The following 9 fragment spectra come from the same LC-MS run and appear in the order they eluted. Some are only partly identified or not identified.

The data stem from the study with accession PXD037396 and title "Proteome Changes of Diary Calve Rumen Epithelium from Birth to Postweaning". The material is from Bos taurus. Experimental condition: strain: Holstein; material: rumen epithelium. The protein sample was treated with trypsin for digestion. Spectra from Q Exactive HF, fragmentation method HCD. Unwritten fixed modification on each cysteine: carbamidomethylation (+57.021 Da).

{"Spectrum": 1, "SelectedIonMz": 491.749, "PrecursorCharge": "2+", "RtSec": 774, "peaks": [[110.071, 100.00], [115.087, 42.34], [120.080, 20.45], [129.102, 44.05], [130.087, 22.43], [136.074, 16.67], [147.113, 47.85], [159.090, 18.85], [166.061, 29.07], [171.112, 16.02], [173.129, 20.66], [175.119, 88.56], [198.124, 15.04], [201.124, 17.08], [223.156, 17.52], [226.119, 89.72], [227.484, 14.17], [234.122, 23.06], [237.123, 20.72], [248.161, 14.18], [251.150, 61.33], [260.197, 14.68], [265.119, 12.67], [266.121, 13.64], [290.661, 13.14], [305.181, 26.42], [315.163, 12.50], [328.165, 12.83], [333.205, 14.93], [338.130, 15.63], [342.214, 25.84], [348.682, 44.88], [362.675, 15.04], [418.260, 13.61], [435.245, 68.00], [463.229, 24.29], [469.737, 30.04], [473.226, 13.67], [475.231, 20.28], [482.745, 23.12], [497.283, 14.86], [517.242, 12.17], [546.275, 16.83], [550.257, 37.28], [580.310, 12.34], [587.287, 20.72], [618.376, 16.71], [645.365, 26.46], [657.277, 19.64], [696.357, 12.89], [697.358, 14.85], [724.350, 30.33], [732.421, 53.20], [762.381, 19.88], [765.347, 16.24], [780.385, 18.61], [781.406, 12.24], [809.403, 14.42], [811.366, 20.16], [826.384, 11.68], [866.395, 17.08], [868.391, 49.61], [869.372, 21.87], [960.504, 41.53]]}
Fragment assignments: none
First choice: no peptide assigned
Precursor neutral mass: 981.483 Da

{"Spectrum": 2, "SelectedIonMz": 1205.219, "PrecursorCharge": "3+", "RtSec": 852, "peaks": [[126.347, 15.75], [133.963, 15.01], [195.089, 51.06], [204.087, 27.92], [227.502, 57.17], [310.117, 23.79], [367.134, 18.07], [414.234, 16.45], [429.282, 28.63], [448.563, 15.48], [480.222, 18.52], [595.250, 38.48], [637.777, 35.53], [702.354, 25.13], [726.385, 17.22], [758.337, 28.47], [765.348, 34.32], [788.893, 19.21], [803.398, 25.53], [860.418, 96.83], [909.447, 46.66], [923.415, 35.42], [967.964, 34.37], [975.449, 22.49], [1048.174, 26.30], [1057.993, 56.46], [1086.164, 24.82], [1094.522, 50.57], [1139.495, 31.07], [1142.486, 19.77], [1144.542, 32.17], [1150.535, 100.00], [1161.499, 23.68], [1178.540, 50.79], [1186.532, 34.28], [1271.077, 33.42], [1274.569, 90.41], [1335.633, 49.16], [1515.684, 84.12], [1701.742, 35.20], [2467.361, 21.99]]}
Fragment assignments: none
First choice: unassigned
Precursor neutral mass: 3612.635 Da

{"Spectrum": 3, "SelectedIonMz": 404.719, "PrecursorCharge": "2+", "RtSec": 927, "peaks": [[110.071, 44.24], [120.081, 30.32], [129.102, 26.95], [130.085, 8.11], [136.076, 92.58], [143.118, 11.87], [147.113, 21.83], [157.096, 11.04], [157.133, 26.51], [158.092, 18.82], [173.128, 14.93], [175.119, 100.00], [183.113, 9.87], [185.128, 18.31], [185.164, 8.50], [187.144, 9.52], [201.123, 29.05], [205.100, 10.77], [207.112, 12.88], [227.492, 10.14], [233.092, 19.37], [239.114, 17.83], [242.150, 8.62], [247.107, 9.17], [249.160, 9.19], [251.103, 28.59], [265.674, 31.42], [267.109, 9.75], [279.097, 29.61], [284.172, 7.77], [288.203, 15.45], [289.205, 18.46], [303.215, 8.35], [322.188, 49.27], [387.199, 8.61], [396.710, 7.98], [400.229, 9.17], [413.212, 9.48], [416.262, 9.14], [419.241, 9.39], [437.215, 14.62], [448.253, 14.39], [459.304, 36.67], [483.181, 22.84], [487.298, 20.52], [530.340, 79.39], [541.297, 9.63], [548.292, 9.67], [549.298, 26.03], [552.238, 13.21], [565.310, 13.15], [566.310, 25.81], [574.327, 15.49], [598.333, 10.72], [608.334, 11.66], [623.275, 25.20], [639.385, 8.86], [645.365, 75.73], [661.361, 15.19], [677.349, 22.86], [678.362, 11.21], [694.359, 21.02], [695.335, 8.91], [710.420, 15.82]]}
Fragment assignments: none
First choice: no peptide assigned
Precursor neutral mass: 807.423 Da

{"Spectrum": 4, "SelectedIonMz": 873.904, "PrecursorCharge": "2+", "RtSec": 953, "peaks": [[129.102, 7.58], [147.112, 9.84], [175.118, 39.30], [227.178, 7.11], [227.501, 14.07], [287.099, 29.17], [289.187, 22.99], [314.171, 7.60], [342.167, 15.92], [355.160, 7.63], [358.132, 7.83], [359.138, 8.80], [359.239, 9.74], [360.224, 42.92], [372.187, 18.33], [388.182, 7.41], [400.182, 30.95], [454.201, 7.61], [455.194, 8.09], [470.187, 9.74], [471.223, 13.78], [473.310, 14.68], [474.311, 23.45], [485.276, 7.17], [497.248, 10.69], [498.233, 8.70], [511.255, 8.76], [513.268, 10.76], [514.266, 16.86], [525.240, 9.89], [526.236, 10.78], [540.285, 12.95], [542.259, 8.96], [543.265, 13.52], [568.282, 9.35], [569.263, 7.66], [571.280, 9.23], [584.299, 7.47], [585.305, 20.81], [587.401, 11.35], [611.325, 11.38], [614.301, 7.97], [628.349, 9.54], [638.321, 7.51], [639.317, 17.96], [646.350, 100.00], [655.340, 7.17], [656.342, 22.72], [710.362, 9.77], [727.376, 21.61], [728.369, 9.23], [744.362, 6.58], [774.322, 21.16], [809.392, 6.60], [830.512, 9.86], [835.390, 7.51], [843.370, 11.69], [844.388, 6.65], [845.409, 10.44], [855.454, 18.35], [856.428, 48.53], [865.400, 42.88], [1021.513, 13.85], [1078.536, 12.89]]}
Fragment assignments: none
First choice: not identified
Precursor neutral mass: 1745.793 Da

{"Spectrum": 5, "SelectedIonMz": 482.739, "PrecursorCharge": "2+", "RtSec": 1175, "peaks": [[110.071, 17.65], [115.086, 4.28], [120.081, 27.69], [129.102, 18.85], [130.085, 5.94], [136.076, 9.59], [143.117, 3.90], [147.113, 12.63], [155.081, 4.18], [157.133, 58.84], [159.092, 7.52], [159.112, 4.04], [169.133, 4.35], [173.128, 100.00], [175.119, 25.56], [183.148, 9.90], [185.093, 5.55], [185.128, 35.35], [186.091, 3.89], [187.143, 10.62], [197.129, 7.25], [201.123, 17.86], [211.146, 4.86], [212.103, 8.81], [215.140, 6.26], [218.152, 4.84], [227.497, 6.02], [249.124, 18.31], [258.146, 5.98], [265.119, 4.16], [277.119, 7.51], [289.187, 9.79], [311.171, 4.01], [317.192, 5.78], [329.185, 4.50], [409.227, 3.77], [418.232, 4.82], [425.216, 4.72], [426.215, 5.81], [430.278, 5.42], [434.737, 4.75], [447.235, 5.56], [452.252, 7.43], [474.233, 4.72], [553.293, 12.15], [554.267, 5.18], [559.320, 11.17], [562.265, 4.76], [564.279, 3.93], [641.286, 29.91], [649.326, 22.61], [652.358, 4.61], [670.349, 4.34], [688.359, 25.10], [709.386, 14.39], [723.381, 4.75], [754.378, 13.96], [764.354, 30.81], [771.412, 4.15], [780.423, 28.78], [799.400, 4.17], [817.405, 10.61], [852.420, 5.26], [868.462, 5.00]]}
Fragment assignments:
175.119 → y1
317.192 → y3
430.278 → y4
559.320 → y5
688.359 → y6
817.405 → y7
277.119 → b2
670.349 → y6-H2O
799.400 → y7-H2O
249.124 → a2
474.233 → parent-NH3(2+)
120.081 → imm(F)
First choice: FEEELAAR
Estimated probability: 95%
Mods: none
Species: Bos taurus
Precursor neutral mass: 963.463 Da

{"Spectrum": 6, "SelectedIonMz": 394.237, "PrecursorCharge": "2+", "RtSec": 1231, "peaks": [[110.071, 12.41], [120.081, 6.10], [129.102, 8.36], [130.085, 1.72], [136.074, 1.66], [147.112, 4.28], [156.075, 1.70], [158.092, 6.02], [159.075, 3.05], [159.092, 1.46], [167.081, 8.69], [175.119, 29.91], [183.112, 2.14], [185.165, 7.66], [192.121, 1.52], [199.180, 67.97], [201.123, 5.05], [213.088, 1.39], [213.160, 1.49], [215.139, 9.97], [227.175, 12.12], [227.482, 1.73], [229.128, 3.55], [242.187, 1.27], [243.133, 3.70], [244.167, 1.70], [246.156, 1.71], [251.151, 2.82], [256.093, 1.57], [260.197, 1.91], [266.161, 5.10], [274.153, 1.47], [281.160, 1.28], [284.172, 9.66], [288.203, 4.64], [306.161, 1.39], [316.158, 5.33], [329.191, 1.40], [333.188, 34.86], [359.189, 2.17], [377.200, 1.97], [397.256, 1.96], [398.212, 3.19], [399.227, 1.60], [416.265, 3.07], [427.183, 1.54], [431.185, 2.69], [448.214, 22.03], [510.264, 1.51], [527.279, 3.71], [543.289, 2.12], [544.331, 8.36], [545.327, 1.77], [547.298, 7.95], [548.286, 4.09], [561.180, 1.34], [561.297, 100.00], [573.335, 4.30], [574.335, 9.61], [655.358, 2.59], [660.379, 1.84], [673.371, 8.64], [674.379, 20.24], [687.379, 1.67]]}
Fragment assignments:
175.119 → y1
246.156 → y2
333.188 → y3
448.214 → y4
561.297 → y5
674.379 → y6
227.175 → b2
158.092 → y1-NH3
229.128 → y2-NH3
316.158 → y3-NH3
431.185 → y4-NH3
543.289 → y5-H2O
199.180 → a2
159.075 → SA internal
First choice: LILDSAR
Estimated probability: 95%
Mods: none
Species: Bos taurus
Precursor neutral mass: 786.459 Da

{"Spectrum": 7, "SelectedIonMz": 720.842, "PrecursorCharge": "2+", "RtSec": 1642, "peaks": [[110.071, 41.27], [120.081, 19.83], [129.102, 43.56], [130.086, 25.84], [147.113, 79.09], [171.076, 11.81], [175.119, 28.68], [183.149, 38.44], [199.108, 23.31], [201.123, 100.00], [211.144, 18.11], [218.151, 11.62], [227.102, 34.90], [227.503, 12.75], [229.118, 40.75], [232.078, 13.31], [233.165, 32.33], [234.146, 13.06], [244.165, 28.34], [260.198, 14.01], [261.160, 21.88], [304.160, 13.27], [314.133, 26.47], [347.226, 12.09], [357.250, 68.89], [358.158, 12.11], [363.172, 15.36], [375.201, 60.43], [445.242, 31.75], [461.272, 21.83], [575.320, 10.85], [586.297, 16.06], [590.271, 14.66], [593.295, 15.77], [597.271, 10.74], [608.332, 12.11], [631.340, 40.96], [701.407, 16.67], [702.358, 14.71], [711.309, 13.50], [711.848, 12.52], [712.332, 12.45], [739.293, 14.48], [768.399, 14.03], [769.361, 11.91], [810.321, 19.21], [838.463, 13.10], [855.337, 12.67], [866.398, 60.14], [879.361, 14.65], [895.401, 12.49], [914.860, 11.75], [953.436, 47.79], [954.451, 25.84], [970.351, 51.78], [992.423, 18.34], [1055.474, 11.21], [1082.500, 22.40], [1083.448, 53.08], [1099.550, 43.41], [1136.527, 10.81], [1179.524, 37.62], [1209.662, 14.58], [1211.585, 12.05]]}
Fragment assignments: none
First choice: no reliable match
Precursor neutral mass: 1439.669 Da

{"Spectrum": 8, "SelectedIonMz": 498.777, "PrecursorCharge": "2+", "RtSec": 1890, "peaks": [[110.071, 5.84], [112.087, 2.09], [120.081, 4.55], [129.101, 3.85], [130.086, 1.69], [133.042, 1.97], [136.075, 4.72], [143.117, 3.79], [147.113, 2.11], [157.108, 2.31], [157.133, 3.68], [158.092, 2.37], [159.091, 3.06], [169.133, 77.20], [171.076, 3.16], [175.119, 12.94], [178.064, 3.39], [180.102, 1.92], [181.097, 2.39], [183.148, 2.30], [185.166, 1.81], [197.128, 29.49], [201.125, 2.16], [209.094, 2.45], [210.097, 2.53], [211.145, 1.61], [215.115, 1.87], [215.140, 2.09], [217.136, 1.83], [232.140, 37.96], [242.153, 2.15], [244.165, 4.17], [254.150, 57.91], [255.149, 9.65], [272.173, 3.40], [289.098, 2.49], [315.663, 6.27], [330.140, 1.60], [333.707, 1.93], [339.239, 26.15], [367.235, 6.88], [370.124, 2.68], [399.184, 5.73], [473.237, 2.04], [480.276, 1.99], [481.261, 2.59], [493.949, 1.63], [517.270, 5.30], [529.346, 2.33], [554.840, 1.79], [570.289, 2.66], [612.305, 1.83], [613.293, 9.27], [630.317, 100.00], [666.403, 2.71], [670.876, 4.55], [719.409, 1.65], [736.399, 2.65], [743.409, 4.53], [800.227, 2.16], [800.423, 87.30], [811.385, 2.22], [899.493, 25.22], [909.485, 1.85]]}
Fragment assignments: none
First choice: unassigned
Precursor neutral mass: 995.539 Da

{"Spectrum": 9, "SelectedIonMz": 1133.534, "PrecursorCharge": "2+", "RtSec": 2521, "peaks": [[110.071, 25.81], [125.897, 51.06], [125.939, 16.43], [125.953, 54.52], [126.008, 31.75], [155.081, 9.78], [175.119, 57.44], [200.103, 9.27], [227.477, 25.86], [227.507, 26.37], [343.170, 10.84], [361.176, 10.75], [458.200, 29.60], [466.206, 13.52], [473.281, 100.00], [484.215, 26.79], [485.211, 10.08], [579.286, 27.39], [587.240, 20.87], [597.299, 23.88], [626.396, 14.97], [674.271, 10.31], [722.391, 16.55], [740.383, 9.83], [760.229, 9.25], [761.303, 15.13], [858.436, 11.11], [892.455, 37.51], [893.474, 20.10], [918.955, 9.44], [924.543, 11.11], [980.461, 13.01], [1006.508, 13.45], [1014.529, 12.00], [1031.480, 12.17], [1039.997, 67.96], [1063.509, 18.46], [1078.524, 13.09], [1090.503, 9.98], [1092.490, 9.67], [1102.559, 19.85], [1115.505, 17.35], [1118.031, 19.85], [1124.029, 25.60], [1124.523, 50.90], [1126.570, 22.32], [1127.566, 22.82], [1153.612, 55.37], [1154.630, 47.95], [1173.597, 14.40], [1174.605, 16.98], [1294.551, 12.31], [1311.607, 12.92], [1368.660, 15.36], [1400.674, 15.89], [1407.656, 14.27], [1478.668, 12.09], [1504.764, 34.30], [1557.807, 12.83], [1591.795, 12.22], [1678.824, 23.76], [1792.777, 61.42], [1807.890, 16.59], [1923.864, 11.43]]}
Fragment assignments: none
First choice: unknown
Precursor neutral mass: 2265.053 Da